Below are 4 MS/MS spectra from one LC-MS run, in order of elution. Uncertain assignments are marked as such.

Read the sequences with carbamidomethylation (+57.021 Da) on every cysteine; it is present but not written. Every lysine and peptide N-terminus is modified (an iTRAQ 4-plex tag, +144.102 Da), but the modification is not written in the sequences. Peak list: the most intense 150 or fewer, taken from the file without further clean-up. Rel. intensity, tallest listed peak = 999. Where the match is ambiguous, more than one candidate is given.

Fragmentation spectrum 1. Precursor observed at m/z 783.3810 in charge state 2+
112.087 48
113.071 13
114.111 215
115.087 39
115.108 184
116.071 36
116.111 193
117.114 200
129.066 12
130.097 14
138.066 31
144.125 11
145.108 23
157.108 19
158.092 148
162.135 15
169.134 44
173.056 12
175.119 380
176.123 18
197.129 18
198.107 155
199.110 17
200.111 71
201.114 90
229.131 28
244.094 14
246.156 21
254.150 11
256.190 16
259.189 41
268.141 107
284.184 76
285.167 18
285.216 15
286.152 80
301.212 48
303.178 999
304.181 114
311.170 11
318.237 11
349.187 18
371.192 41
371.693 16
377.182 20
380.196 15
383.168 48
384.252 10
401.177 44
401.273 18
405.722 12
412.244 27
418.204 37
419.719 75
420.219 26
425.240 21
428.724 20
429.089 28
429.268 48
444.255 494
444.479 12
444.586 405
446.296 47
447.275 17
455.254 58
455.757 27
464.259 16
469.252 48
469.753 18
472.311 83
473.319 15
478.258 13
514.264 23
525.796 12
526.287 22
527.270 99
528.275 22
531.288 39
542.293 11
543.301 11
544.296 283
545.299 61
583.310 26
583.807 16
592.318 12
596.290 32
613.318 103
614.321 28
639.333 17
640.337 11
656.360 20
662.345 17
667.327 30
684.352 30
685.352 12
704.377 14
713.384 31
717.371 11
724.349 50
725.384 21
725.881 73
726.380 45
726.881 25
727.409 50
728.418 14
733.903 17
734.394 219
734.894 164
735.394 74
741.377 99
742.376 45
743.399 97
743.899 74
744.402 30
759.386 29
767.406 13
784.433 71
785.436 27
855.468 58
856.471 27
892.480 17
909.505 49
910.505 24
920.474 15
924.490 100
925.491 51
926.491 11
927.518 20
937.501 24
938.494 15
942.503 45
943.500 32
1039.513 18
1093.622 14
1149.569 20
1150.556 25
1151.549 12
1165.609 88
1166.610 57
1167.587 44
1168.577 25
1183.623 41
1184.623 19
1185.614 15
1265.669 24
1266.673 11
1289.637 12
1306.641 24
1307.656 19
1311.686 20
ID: RQDS[+79.9663]AGPVLDGAR (firm, 99%)
Molecular formula: C58[13C]3H105N21[15N]O24P
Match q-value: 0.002
Protein match: Cingulin-like protein 1 (CGNL1, Q0VF96)
Observed mass: 1564.747 Da
Residues the ladder does not order: A5-G6, P7-V8
Assigned peaks: y1 at 175.119 | y2 at 246.156 | y3 at 303.178 | y4 at 418.204 | y5 at 531.288 | y7 at 727.409 | y9 at 855.468 | b1 at 301.212 | b2 at 429.268 | b3 at 544.296 | y1-H2O at 157.108 | y1-NH3 at 158.092 | y2-NH3 at 229.131 | y3-H2O at 285.167 | y3-NH3 at 286.152 | y4-NH3 at 401.177 | y5-NH3 at 514.264 | y8-NH3 at 767.406 | y10-H3PO4 at 924.490 | y11-H3PO4 at 1039.513 | b2-NH3 at 412.244 | b3-H2O at 526.287 | b3-NH3 at 527.270 | b4-H3PO4 at 613.318 | b5-H3PO4 at 684.352 | b6-H3PO4 at 741.377 | b6-H3PO4++ at 371.192 | b7-H3PO4++ at 419.719 | b8-H3PO4 at 937.501 | b8-H3PO4++ at 469.252 | b9-H3PO4++ at 525.796 | b10-H3PO4 at 1165.609 | b10-H3PO4++ at 583.310 | a2 at 401.273 | prec-H3PO4++ at 734.394 | internal-AG at 129.066 | internal-PV-CO at 169.134 | internal-DG at 173.056 | internal-PV at 197.129 | internal-QD at 244.094 | internal-GPV at 254.150 | internal-PVLD at 425.240 | immonium R-NH3 at 112.087 | whole tag at 145.108 | reporter ion at 114.111 | reporter ion at 115.108 | reporter ion at 116.111 | reporter ion at 117.114 | y1 M+1 at 176.123 | y3 M+1 at 304.181 | b6-H3PO4++ M+1 at 371.693 | b7-H3PO4++ M+1 at 420.219 | b8-H3PO4++ M+1 at 469.753 | b3-NH3 M+1 at 528.275 | b3 M+1 at 545.299 | b10-H3PO4++ M+1 at 583.807 | b4-H3PO4 M+1 at 614.321 | b5-H3PO4 M+1 at 685.352 | y7 M+1 at 728.418 | prec-H3PO4++ M+1 at 734.894 | prec-H3PO4++ M+2 at 735.394 | b6-H3PO4 M+1 at 742.376 | y9 M+1 at 856.471 | y10-H3PO4 M+1 at 925.491 | y10-H3PO4 M+2 at 926.491 | b8-H3PO4 M+1 at 938.494 | b10-H3PO4 M+1 at 1166.610

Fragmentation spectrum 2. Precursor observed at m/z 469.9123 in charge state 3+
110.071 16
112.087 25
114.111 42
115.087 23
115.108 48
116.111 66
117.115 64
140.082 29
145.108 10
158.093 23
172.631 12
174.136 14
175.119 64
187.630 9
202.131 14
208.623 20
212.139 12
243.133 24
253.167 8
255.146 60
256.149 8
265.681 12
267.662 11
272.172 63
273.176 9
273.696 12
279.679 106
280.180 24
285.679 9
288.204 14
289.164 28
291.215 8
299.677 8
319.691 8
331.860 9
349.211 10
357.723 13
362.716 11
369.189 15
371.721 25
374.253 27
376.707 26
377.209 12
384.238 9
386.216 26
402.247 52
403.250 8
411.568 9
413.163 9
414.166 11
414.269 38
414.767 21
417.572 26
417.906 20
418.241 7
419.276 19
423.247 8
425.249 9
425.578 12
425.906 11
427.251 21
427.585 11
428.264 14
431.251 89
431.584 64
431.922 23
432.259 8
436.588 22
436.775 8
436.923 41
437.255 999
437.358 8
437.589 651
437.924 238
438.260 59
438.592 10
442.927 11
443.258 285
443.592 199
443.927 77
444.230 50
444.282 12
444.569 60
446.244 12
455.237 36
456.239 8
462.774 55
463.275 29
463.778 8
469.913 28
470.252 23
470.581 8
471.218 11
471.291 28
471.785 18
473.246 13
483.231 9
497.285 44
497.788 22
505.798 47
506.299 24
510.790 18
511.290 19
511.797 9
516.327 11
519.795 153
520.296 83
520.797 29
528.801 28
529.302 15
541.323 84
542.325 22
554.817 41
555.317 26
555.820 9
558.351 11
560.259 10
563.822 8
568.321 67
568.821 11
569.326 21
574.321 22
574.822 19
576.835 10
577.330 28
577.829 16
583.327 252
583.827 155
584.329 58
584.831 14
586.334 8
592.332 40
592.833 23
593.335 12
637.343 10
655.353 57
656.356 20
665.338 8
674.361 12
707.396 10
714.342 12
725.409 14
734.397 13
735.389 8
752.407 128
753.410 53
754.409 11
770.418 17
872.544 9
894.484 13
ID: GSIRPSIS[+79.9663]NPR (good, 90%); GSIRPS[+79.9663]ISNPR (speculative, 10%)
The site of the modification is ambiguous.
Molecular formula: C53[13C]3H99N19[15N]O20P
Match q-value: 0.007
Protein match: Golgin subfamily A member 1 (GOLGA1, Q92805)
Observed mass: 1406.715 Da
Residues the ladder does not order: P5-S6
Assigned peaks (top candidate): y1 at 175.119 | y2 at 272.172 | y3 at 386.216 | b1 at 202.131 | b2 at 289.164 | b3 at 402.247 | b4 at 558.351 | b4++ at 279.679 | b6++ at 371.721 | b7++ at 428.264 | y1-NH3 at 158.093 | y2-NH3 at 255.146 | y3-NH3 at 369.189 | y4-H3PO4 at 455.237 | y5-H3PO4 at 568.321 | y6-H3PO4 at 655.353 | y7-H3PO4 at 752.407 | y7-H3PO4++ at 376.707 | y10-H3PO4++ at 554.817 | b3-H2O at 384.238 | b4-NH3 at 541.323 | b5-NH3++ at 319.691 | b6-NH3 at 725.409 | b6-H2O++ at 362.716 | b8-H3PO4++ at 462.774 | b9-H3PO4++ at 519.795 | a1 at 174.136 | a3 at 374.253 | prec-H3PO4+++ at 437.255 | prec+++ at 469.913 | immonium R-NH3 at 112.087 | whole tag at 145.108 | reporter ion at 114.111 | reporter ion at 115.108 | reporter ion at 116.111 | reporter ion at 117.115 | y2-NH3 M+1 at 256.149 | y2 M+1 at 273.176 | b4++ M+1 at 280.180 | y7-H3PO4++ M+1 at 377.209 | b3 M+1 at 403.250 | prec-H3PO4+++ M+1 at 437.589 | prec-H3PO4+++ M+2 at 437.924 | prec-H3PO4+++ M+3 at 438.260 | y4-H3PO4 M+1 at 456.239 | b8-H3PO4++ M+1 at 463.275 | b8-H3PO4++ M+2 at 463.778 | prec+++ M+1 at 470.252 | prec+++ M+2 at 470.581 | b9-H3PO4++ M+1 at 520.296 | b9-H3PO4++ M+2 at 520.797 | b4-NH3 M+1 at 542.325 | y10-H3PO4++ M+1 at 555.317 | y10-H3PO4++ M+2 at 555.820 | y5-H3PO4 M+1 at 569.326 | y6-H3PO4 M+1 at 656.356 | y7-H3PO4 M+1 at 753.410 | y7-H3PO4 M+2 at 754.409

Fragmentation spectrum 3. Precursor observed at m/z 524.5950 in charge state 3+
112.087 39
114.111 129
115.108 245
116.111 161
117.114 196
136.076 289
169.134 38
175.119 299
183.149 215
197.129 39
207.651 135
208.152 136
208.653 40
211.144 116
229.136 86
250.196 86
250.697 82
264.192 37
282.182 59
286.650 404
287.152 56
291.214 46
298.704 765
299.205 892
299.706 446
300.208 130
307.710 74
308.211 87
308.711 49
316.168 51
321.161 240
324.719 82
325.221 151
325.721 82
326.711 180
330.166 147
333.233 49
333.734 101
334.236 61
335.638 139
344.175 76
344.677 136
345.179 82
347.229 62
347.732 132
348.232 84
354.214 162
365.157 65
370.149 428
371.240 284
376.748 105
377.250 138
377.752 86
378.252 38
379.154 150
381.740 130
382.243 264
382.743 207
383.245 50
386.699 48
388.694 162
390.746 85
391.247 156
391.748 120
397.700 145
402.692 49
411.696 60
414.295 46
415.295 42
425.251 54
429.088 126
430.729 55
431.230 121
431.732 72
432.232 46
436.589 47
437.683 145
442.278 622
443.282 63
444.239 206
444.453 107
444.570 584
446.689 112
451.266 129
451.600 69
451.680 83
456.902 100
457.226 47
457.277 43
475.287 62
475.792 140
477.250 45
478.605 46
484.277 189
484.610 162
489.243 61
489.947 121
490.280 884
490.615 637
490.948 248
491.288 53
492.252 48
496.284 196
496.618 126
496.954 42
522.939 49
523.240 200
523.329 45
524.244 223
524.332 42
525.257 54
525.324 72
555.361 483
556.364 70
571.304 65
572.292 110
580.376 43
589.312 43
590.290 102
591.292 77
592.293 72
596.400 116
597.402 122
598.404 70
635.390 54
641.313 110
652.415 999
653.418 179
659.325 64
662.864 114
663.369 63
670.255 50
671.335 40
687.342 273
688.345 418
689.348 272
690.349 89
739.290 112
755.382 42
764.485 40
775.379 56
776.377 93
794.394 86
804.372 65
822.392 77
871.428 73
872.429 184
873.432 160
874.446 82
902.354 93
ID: RSS[+79.9663]DSYPLAPVR (fair, 65%); RS[+79.9663]SDSYPLAPVR (speculative, 35%)
The site of the modification is ambiguous.
Protein match: Rho GTPase-activating protein 29 (ARHGAP29, Q52LW3)
Observed mass: 1570.763 Da
Assigned peaks (top candidate): y1 at 175.119 | y3 at 371.240 | y4 at 442.278 | y5 at 555.361 | y6 at 652.415 | y6++ at 326.711 | b4++ at 335.638 | b5++ at 379.154 | y3-NH3 at 354.214 | y4-NH3 at 425.251 | y6-NH3 at 635.390 | b3-H3PO4++ at 229.136 | b4-H3PO4 at 572.292 | b4-H3PO4++ at 286.650 | b5-H3PO4 at 659.325 | b5-H2O at 739.290 | b5-H3PO4++ at 330.166 | b5-H2O++ at 370.149 | b6-H3PO4 at 822.392 | b6-H2O at 902.354 | b6-H3PO4++ at 411.696 | b6-H2O++ at 451.680 | internal-PLA at 282.182 | immonium R-NH3 at 112.087 | immonium Y at 136.076 | reporter ion at 114.111 | reporter ion at 115.108 | reporter ion at 116.111 | reporter ion at 117.114 | b4-H3PO4++ M+1 at 287.152 | y4 M+1 at 443.282 | y5 M+1 at 556.364 | y6 M+1 at 653.418

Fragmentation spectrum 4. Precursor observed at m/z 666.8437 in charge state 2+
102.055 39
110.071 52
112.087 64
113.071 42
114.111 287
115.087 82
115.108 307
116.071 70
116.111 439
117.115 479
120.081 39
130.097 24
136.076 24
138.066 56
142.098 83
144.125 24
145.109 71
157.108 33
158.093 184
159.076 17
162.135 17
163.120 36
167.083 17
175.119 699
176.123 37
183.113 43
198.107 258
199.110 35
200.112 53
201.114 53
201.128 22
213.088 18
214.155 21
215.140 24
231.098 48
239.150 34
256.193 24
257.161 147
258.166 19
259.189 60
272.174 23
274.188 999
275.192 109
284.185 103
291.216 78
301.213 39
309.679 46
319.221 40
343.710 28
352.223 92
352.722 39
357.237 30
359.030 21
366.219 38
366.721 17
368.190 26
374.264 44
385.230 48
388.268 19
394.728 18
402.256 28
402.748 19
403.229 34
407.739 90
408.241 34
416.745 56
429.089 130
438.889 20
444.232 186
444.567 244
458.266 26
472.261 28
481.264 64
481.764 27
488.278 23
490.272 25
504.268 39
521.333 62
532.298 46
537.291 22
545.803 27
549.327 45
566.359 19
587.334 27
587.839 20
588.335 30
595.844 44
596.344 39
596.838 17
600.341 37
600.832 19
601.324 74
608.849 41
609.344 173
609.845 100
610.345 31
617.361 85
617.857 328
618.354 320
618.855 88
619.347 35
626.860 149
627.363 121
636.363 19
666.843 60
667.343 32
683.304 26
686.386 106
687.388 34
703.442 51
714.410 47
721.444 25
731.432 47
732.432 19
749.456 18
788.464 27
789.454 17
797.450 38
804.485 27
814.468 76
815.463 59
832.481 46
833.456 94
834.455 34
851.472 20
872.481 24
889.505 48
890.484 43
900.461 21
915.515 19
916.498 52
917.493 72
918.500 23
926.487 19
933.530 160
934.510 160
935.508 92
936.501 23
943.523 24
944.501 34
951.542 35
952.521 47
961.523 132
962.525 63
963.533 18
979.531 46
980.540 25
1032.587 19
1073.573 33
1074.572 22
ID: RTFS[+79.9663]LTEVR (firm, 99%)
Molecular formula: C52[13C]3H94N16[15N]O19P
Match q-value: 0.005
Protein match: Chromosome-associated kinesin KIF4A (KIF4A, O95239)
Observed mass: 1331.673 Da
Residues the ladder does not order: L5-T6
Assigned peaks: y1 at 175.119 | y2 at 274.188 | y3 at 403.229 | y5 at 617.361 | b1 at 301.213 | b2 at 402.256 | b3 at 549.327 | y1-H2O at 157.108 | y1-NH3 at 158.093 | y2-NH3 at 257.161 | y5-NH3 at 600.341 | y6-H3PO4 at 686.386 | y7-H3PO4 at 833.456 | y8-H3PO4 at 934.510 | b2-NH3 at 385.230 | b3-NH3 at 532.298 | b4-H3PO4++ at 309.679 | b5-H3PO4 at 731.432 | b5-H3PO4++ at 366.219 | b6-H3PO4 at 832.481 | b6-H3PO4++ at 416.745 | b7-H3PO4 at 961.523 | b7-H3PO4++ at 481.264 | a2 at 374.264 | a3 at 521.333 | prec-H3PO4++ at 617.857 | prec++ at 666.843 | internal-TE-H2O at 213.088 | internal-LT at 215.140 | internal-TE at 231.098 | immonium E at 102.055 | immonium R-NH3 at 112.087 | immonium F at 120.081 | whole tag at 145.109 | reporter ion at 114.111 | reporter ion at 115.108 | reporter ion at 116.111 | reporter ion at 117.115 | y1 M+1 at 176.123 | y2-NH3 M+1 at 258.166 | y2 M+1 at 275.192 | b5-H3PO4++ M+1 at 366.721 | b7-H3PO4++ M+1 at 481.764 | prec-H3PO4++ M+1 at 618.354 | prec-H3PO4++ M+2 at 618.855 | prec-H3PO4++ M+3 at 619.347 | prec++ M+1 at 667.343 | y6-H3PO4 M+1 at 687.388 | b5-H3PO4 M+1 at 732.432 | y7-H3PO4 M+1 at 834.455 | y8-H3PO4 M+1 at 935.508 | y8-H3PO4 M+2 at 936.501 | b7-H3PO4 M+1 at 962.525 | b7-H3PO4 M+2 at 963.533

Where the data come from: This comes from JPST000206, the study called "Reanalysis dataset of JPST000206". Source species: Homo sapiens. Quantitative phosphoproteomics comparing a metastatic clone of the colorectal cancer cell line HCT116 with its non-metastatic parent clone. Conditions of this sample: strain: HCT116; material: cells; extract: IMAC phosphopeptide enrichment; itraq mix: metastatic clone (116, 117) and non-metastatic parent clone (114, 115). The protease used was trypsin. Instrument: LTQ Orbitrap Velos.